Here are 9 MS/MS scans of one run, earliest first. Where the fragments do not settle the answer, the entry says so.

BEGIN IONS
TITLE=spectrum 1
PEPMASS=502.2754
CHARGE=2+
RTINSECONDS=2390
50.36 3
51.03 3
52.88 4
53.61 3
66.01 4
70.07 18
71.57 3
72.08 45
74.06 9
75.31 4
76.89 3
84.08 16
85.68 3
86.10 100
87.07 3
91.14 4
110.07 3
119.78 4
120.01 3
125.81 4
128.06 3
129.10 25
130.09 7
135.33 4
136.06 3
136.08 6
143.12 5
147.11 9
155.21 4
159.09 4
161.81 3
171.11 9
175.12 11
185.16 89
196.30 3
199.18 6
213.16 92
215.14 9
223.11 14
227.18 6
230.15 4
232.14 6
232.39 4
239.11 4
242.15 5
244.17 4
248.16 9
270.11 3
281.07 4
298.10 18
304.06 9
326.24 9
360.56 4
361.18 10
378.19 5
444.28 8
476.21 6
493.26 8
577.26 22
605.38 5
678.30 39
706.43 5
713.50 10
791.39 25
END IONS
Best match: VLITTDEGR
Certainty: very high
Modified residues: none
Formula: C42H74N12O16
Intensity explained: 63%
Bonds covered: 7 of 8
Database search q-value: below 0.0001
Protein match: Acetyl-coenzyme A synthetase (CNAG_00797, J9VFT1)
Taxon: Cryptococcus neoformans
Neutral mass: 1002.536 Da
Residues whose order the peaks leave open: V1-L2
What each peak is: 72.08 [immonium V]; 74.06 [immonium T]; 86.10 [immonium L/I]; 175.12 [y1]; 185.16 [a2]; 199.18 [int(LI-CO)]; 213.16 [b2]; 215.14 [int(IT)]; 227.18 [int(LI)]; 232.14 [y2]; 326.24 [b3]; 361.18 [y3]; 476.21 [y4]; 577.26 [y5]; 678.30 [y6]; 791.39 [y7]

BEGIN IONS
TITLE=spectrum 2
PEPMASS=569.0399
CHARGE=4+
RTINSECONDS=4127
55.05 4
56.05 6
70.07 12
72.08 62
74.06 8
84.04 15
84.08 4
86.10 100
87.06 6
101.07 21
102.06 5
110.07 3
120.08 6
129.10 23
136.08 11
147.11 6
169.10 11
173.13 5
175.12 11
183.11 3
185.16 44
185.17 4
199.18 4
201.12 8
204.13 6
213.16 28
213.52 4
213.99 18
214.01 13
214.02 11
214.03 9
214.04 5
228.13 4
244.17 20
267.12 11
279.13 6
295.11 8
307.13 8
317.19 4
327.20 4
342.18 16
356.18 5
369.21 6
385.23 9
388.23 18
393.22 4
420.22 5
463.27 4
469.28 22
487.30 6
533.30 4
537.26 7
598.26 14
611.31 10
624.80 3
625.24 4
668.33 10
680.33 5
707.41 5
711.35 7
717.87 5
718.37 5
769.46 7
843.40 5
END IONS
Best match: AHLM[Oxidation]EIQVNGGSVADKVDFAR
Certainty: high
Modified residues: oxidation on M4
Formula: C97H157N29O32S
Intensity explained: 40%
Bonds covered: 7 of 20
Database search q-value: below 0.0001
Protein match: Large subunit ribosomal protein L3 (CNAG_01884, J9VXE8)
Taxon: Cryptococcus neoformans
Neutral mass: 2272.130 Da
Residues whose order the peaks leave open: A1-E5, G10-D18, F19-A20
What each peak is: 72.08 [immonium V]; 84.04 [immonium E-H2O]; 84.08 [immonium K-NH3]; 86.10 [immonium L/I]; 87.06 [immonium N]; 101.07 [immonium Q]; 102.06 [immonium E]; 110.07 [immonium H]; 120.08 [immonium F]; 175.12 [y1]; 356.18 [b6++]; 393.22 [y3]; 598.26 [b5]; 611.31 [y12++]; 668.33 [y13++]; 711.35 [b6]; 717.87 [y14++]; 718.37 [y14++ iso1]

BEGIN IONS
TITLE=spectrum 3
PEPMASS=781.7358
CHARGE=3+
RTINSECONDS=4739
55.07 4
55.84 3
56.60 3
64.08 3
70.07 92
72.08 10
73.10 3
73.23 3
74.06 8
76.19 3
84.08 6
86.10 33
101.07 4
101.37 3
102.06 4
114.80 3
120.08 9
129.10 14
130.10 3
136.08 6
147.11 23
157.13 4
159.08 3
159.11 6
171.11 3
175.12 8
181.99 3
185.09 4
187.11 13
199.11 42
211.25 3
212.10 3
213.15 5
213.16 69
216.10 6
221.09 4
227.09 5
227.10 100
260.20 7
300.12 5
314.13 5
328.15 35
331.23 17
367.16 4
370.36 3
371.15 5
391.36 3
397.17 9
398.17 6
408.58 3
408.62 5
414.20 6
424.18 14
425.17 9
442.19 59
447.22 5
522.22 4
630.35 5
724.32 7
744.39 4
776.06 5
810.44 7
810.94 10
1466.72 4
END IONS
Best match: PETNPNAPPRPDSLLNPSDALK
Certainty: high
Modified residues: none
Formula: C101H163N29O35
Intensity explained: 70%
Bonds covered: 9 of 21
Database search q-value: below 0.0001
Protein match: Inosine-5'-monophosphate dehydrogenase (CNAG_00441, J9VET5)
Taxon: Cryptococcus neoformans
Neutral mass: 2342.186 Da
Residues whose order the peaks leave open: P1-E2, P5-A7, P8-L15, P17-D19
What each peak is: 70.07 [immonium P]; 74.06 [y1++]; 84.08 [immonium K-NH3]; 86.10 [immonium L/I]; 102.06 [immonium E]; 129.10 [y1-H2O]; 147.11 [y1]; 185.09 [int(PS)]; 199.11 [a2]; 212.10 [int(NP)]; 216.10 [int(TN)]; 227.10 [b2]; 260.20 [y2]; 300.12 [int(PDS)]; 328.15 [b3]; 331.23 [y3]; 371.15 [int(PSDA)]; 414.20 [a4]; 424.18 [b4-H2O]; 425.17 [b4-NH3]; 442.19 [b4]; 522.22 [b5-NH3]; 630.35 [y6]; 724.32 [b7]; 744.39 [y7]; 776.06 [precursor-NH3+++]; 810.44 [y15++]; 810.94 [y15++ iso1]

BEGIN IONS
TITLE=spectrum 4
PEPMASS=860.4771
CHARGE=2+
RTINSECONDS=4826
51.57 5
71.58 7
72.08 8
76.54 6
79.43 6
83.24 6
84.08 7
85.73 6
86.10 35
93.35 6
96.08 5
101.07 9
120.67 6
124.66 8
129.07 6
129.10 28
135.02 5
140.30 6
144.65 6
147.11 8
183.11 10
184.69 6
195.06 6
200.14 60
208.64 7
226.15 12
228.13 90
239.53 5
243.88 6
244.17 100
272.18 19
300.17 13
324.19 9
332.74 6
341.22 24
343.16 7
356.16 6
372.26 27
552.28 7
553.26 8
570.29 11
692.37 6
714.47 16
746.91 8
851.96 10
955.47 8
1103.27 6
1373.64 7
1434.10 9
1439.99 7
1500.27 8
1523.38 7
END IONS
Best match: QVINDGAYVQFLKPK
Certainty: high
Modified residues: none
Formula: C80H126N20O22
Intensity explained: 66%
Bonds covered: 6 of 14
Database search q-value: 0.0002
Protein match: Large subunit ribosomal protein L10-like (CNAG_03739, J9VKV8)
Taxon: Cryptococcus neoformans
Neutral mass: 1718.940 Da
Residues whose order the peaks leave open: Q1-V2, N4-D5, G6-L12
What each peak is: 72.08 [immonium V]; 84.08 [immonium K-NH3]; 86.10 [immonium L/I]; 101.07 [a1]; 129.10 [y1-H2O]; 147.11 [y1]; 200.14 [a2]; 226.15 [y2-H2O]; 228.13 [b2]; 244.17 [y2]; 324.19 [b3-NH3]; 341.22 [b3]; 343.16 [int(IND)]; 372.26 [y3]; 552.28 [b5-H2O]; 553.26 [b5-NH3]; 570.29 [b5]; 746.91 [y13++]; 851.96 [precursor-NH3++]

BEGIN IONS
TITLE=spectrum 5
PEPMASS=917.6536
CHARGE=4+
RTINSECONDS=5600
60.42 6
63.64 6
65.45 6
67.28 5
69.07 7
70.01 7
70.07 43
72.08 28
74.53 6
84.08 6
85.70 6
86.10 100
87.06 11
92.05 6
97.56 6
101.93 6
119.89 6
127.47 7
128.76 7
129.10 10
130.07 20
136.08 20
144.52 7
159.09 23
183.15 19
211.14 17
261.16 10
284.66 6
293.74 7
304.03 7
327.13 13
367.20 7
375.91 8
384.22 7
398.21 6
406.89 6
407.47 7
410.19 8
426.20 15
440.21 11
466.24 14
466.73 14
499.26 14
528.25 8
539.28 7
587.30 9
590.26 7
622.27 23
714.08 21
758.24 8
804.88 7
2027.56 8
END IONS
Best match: IPNDVPHGTPTGDWTGVNYSNSDPDC[Carbamidomethyl]WWTHNK
Certainty: high
Modified residues: carbamidomethylation on C26
Formula: C161H223N45O53S
Intensity explained: 63%
Bonds covered: 8 of 31
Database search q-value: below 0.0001
Protein match: Chitin deacetylase 2 (CDA2, J9VND2)
Taxon: Cryptococcus neoformans
Neutral mass: 3666.585 Da
Residues whose order the peaks leave open: I1-P2, N3-D4, P6-T9, P10-D23, P24-W28, N31-K32
What each peak is: 70.07 [immonium P]; 72.08 [immonium V]; 84.08 [immonium K-NH3]; 86.10 [immonium L/I]; 87.06 [immonium N]; 129.10 [y1-H2O]; 136.08 [immonium Y]; 159.09 [immonium W]; 183.15 [a2]; 211.14 [b2]; 261.16 [y2]; 327.13 [int(PND)]; 398.21 [y3]; 426.20 [int(PNDV)]; 440.21 [b4]; 466.24 [b9++]; 466.73 [b9++ iso1]; 499.26 [y4]; 539.28 [b5]; 622.27 [y9++]

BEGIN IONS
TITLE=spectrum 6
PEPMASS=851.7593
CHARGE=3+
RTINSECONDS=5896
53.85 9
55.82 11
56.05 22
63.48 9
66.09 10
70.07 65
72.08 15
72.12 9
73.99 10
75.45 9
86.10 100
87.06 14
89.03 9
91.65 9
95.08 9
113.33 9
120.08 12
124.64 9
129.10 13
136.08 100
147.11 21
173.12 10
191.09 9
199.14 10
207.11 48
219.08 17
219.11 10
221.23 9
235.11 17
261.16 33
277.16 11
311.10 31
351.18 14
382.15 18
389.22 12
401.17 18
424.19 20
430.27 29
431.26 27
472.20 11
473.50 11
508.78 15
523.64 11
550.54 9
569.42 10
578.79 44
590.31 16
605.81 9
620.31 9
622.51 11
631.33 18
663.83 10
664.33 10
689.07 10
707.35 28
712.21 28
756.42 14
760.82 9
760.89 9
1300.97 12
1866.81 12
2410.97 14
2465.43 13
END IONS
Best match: NVHENLPVLYM[Oxidation]APSTDPLDGLNK
Certainty: high
Modified residues: oxidation on M11
Formula: C112H177N29O37S
Intensity explained: 59%
Bonds covered: 10 of 22
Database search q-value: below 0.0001
Protein match: Trehalose synthase (CNAG_03113, J9VPC4)
Taxon: Cryptococcus neoformans
Neutral mass: 2552.256 Da
Residues whose order the peaks leave open: N1-H3, E4-L6, P7-L9, P13-D16, P17-D19, G20-L21
What each peak is: 70.07 [immonium P]; 72.08 [immonium V]; 86.10 [immonium L/I]; 87.06 [a1]; 129.10 [y1-H2O]; 136.08 [immonium Y]; 147.11 [y1]; 191.09 [int(M[Oxidation]A-CO)]; 219.08 [int(M[Oxidation]A)]; 261.16 [y2]; 277.16 [int(LY)]; 311.10 [int(YM[Oxidation])]; 351.18 [b3]; 382.15 [int(YM[Oxidation]A)]; 401.17 [int(PSTD)]; 424.19 [int(LYM[Oxidation])]; 431.26 [y4]; 508.78 [b9++]; 578.79 [y11++]; 590.31 [b10++]; 605.81 [y12-NH3++]; 620.31 [int(PVLYM[Oxidation])]; 663.83 [b11++]; 664.33 [b11++ iso1]; 707.35 [b6]; 756.42 [y7]

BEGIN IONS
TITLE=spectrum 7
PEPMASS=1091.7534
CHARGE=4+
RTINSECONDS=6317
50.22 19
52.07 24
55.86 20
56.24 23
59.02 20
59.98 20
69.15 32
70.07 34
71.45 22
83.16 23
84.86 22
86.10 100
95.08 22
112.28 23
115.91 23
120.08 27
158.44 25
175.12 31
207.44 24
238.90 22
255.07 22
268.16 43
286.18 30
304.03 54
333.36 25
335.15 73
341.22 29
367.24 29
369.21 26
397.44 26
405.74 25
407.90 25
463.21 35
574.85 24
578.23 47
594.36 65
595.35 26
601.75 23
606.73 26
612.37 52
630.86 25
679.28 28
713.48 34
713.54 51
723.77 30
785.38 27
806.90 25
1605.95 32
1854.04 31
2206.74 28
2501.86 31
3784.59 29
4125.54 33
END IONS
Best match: LATVNLPNVPVATPDGGRPTYPNNEDDGDSTIC[Carbamidomethyl]SFTDQC[Carbamidomethyl]R
Certainty: low
Neutral mass: 4362.984 Da
What each peak is: 70.07 [immonium P]; 86.10 [immonium L/I]; 120.08 [immonium F]; 175.12 [y1]; 268.16 [b3-H2O]; 286.18 [b3]; 335.15 [y2]; 367.24 [b4-H2O]; 369.21 [int(PVAT)]; 463.21 [y3]; 578.23 [y4]; 594.36 [b6-H2O]; 595.35 [b6-NH3]; 612.37 [b6]; 679.28 [y5]

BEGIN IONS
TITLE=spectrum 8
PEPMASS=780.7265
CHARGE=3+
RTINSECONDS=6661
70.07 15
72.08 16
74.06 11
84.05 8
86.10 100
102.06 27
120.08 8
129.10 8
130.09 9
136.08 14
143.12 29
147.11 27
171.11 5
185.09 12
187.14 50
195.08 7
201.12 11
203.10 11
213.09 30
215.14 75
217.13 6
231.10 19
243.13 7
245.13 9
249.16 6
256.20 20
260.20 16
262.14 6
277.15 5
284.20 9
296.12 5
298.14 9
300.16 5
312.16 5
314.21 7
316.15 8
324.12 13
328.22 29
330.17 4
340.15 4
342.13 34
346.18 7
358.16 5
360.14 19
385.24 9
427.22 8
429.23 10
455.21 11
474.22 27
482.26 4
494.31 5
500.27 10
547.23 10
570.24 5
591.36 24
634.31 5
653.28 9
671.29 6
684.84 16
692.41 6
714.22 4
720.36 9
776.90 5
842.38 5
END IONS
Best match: ETELDTVLAPFTESDTPPHLK
Certainty: very high
Modified residues: none
Formula: C104H162N24O37
Intensity explained: 69%
Bonds covered: 10 of 20
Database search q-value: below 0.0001
Protein match: ubiquitinyl hydrolase 1 (CNAG_05650, J9W030)
Taxon: Cryptococcus neoformans
Neutral mass: 2339.158 Da
Residues whose order the peaks leave open: E1-T2, L4-V7, P10-D15, P18-H19
What each peak is: 70.07 [immonium P]; 72.08 [immonium V]; 74.06 [y1++]; 84.05 [immonium E-H2O]; 86.10 [immonium L/I]; 102.06 [a1]; 120.08 [immonium F]; 129.10 [y1-H2O]; 130.09 [y1-NH3]; 147.11 [y1]; 201.12 [int(TV)]; 203.10 [a2]; 213.09 [b2-H2O]; 215.14 [int(EL-CO)]; 217.13 [int(PF-CO)]; 231.10 [b2]; 243.13 [int(EL)]; 245.13 [int(PF)]; 260.20 [y2]; 284.20 [int(VLA)]; 298.14 [int(DTV-H2O)]; 312.16 [int(LDT-H2O)]; 314.21 [int(TVL)]; 316.15 [int(DTV)]; 330.17 [int(LDT)]; 340.15 [int(ELD-H2O)]; 342.13 [b3-H2O]; 346.18 [int(PFT)]; 358.16 [int(ELD)]; 360.14 [b3]; 385.24 [int(TVLA)]; 429.23 [int(LDTV)]; 455.21 [b4-H2O]; 494.31 [y4]; 570.24 [b5-H2O]; 591.36 [y5]; 671.29 [b6-H2O]; 684.84 [y12++]; 692.41 [y6]; 720.36 [y13++]; 776.90 [y14++]

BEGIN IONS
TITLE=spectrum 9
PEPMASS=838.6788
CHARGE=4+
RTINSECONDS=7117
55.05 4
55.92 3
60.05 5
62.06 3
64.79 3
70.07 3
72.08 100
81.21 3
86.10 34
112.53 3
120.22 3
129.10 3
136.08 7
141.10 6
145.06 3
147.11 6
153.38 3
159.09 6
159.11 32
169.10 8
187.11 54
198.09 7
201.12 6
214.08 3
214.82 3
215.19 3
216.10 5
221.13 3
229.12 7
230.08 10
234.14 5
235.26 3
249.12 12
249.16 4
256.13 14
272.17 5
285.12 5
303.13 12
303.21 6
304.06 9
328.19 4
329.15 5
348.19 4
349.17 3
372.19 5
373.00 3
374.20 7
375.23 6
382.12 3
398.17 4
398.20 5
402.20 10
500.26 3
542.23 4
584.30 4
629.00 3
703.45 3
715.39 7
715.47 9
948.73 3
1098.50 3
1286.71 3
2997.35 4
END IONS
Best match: VSSGASIIEEIHSAAIDPNATLLIATDDEDRK
Certainty: low
Neutral mass: 3350.686 Da
What each peak is: 60.05 [immonium S]; 70.07 [immonium P]; 72.08 [immonium V]; 86.10 [immonium L/I]; 129.10 [y1-H2O]; 145.06 [int(SG)]; 147.11 [y1]; 159.11 [a2]; 169.10 [b2-H2O]; 187.11 [b2]; 198.09 [int(SGA-H2O)]; 201.12 [int(SI)]; 216.10 [int(SGA)]; 229.12 [int(ID)]; 256.13 [b3-H2O]; 303.13 [int(SSGA)]; 303.21 [y2]; 374.20 [a5]; 402.20 [b5]; 584.30 [b7-H2O]; 715.39 [b8]

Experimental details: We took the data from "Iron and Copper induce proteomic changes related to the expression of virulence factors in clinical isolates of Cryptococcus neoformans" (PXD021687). The biological material was derived from Cryptococcus neoformans VNI. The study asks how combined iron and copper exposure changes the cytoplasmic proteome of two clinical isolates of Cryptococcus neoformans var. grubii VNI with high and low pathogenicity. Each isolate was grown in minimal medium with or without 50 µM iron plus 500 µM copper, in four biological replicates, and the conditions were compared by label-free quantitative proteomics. The sample: strain: clinical isolate 2807 (VNI); material: cytoplasmic protein extract of yeast cells; medium: minimal medium. Protease used: trypsin. Source instrument: Q Exactive HF.